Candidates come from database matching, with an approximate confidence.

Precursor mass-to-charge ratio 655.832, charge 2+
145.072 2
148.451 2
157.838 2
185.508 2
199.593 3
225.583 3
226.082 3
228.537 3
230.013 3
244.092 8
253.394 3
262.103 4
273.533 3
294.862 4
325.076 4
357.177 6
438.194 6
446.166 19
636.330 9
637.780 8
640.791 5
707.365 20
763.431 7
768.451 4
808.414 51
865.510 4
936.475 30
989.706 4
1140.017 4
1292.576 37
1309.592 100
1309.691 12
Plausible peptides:
- SSSLQTASSSSIR, good, 90%
Mods: none | Formula: C51H91N17O23 | Theoretical neutral mass: 1309.6474 Da | Matched intensity: 34% | Backbone bonds with an ion: 5 of 12 | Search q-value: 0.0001 | Neutral mass: 1309.649 Da | Order not shown by the fragments: S8-R13
Annotated peaks: 244.092 = b3-H2O, 262.103 = b3, 357.177 = b4-H2O, 636.330 = y6, 707.365 = y7, 808.414 = y8, 936.475 = y9

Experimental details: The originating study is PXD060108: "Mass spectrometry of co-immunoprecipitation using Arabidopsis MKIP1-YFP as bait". Origin (species): Arabidopsis thaliana. Experimental condition: strain: Col-0; extract: anti-YFP co-immunoprecipitate. Digestion protease: trypsin. Which instrument? Q Exactive. The peak lists were processed by MaxQuant, which moves fragments of known charge to their 1+ m/z.